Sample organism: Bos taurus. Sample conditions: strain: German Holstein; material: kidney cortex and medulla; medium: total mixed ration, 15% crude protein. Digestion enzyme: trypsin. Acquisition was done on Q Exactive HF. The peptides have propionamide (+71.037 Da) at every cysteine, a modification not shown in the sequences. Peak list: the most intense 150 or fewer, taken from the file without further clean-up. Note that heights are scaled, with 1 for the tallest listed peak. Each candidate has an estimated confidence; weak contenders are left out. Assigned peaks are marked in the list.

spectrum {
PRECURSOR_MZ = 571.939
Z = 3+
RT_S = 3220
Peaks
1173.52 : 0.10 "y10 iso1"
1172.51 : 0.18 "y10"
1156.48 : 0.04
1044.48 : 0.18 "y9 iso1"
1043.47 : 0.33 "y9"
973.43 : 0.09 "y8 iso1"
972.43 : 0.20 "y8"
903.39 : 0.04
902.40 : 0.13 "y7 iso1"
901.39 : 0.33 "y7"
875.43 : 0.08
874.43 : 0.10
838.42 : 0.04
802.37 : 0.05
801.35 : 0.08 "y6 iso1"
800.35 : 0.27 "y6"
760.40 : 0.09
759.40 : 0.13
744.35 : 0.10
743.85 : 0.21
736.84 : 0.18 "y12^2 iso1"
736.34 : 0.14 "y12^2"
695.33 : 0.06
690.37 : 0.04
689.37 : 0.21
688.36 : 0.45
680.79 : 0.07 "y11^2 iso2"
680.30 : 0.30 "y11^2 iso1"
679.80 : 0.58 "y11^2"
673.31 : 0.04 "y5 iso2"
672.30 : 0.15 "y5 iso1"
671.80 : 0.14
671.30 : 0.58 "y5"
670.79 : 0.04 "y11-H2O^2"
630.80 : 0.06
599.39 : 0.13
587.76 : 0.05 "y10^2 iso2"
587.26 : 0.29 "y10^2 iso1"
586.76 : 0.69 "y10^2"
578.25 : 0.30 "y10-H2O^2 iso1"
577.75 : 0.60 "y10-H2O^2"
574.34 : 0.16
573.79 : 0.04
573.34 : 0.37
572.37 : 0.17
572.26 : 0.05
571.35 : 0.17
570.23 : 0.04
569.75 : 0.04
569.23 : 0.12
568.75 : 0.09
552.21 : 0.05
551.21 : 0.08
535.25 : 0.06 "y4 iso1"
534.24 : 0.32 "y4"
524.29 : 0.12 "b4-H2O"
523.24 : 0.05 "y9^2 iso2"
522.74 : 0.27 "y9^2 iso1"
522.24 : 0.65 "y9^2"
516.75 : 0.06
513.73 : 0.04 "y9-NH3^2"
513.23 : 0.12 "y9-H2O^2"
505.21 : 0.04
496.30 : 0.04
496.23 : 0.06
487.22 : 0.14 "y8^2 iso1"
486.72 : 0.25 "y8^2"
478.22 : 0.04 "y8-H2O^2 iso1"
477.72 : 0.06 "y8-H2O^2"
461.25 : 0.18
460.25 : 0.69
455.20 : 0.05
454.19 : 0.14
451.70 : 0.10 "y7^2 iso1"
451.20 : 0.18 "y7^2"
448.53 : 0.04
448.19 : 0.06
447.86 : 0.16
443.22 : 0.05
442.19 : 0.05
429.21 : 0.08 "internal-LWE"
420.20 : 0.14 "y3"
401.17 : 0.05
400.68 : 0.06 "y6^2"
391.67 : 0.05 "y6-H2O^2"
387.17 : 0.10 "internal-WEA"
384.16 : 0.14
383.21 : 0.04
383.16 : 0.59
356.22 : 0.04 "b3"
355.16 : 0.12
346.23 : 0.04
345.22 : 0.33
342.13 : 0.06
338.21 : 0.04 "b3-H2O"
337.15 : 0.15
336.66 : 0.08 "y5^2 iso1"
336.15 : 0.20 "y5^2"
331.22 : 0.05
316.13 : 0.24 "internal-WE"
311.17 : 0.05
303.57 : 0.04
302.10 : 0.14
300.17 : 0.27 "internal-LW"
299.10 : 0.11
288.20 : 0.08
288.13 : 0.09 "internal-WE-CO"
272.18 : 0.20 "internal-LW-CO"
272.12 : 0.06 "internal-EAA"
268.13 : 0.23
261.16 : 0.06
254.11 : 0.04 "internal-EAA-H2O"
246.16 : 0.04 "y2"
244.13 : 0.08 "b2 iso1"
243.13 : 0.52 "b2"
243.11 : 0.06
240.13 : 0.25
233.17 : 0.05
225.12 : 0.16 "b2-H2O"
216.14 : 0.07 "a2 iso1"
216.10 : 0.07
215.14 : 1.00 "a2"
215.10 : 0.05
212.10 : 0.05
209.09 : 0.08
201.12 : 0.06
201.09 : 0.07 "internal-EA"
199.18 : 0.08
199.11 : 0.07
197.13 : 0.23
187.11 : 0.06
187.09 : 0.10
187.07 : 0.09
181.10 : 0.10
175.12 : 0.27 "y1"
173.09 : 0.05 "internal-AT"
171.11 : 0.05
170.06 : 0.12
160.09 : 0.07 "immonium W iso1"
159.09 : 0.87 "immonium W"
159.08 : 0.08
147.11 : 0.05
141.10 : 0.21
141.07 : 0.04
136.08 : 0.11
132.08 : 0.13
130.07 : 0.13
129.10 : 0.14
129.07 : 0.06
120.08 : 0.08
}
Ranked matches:
- ELLWEAATEHNCAR (0.99)
Chemical formula: C73H112N22O24S | Share of listed intensity explained: 57% | Bonds covered: 12 of 13 | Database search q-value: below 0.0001 | Protein match: medium-chain acyl-CoA ligase (ACSM5, E1BHV3) | Observed mass: 1712.795 Da